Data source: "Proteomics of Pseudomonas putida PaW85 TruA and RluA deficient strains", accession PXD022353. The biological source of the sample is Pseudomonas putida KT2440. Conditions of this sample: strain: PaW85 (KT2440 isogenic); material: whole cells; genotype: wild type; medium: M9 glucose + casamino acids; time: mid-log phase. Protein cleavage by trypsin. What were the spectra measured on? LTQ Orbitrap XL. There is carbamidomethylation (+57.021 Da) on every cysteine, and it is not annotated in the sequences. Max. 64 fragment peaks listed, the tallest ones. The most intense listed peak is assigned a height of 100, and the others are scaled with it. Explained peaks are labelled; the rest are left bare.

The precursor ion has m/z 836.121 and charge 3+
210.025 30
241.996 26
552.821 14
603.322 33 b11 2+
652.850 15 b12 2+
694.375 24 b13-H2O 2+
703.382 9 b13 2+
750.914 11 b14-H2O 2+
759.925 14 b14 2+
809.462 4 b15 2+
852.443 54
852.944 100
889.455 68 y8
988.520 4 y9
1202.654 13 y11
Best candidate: ARLEQAHTGLQVTLVPMVSRGDK [0.60]
Neutral mass: 2505.341 Da